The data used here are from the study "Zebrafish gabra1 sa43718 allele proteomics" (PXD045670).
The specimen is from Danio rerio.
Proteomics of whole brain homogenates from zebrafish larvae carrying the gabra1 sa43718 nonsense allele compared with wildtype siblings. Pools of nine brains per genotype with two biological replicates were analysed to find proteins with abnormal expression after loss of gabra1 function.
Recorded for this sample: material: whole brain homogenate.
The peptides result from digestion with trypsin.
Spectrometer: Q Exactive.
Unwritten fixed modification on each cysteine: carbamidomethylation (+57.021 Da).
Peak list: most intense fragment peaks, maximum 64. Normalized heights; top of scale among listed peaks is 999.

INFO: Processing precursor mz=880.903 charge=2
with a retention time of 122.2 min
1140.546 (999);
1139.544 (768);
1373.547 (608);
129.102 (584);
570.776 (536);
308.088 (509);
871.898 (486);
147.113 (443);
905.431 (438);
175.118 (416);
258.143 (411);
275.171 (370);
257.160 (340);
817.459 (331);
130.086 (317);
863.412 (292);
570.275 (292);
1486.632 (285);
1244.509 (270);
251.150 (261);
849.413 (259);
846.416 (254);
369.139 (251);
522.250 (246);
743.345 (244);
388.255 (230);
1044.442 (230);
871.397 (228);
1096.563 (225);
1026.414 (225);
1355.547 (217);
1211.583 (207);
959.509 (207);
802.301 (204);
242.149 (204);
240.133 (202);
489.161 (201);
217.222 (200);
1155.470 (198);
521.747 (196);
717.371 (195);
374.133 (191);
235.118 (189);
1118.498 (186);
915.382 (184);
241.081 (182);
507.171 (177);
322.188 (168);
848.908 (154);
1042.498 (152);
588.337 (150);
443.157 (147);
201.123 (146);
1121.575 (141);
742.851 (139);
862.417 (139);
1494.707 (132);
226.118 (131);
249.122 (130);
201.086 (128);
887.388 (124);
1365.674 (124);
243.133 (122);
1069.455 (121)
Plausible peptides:
1. EEQYDHLEEAEIQK - 0.99
PTMs: none | Formula: C75H113N19O30 | Intensity explained: 46% | Backbone bonds with an ion: 10 of 13 | From protein: Heat shock 70 kDa protein 4 (hspa4b, Q7ZUM5) | Observed mass: 1759.791 Da
Fragment annotation: 147.113 y_1 | 275.171 y_2 | 388.255 y_3 | 588.337 y_5 | 717.371 y_6 | 846.416 y_7 | 959.509 y_8 | 1096.563 y_9 | 1211.583 y_10 | 802.301 b_6 | 915.382 b_7 | 1044.442 b_8 | 1244.509 b_10 | 1373.547 b_11 | 1486.632 b_12 | 129.102 y_1-H2O | 130.086 y_1-NH3 | 257.160 y_2-H2O | 258.143 y_2-NH3 | 742.851 y_12-H2O^2 | 743.345 y_12-NH3^2 | 241.081 b_2-H2O | 369.139 b_3-H2O | 1026.414 b_8-H2O | 1155.470 b_9-H2O | 1355.547 b_11-H2O | 887.388 a_7 | 871.898 precursor-H2O^2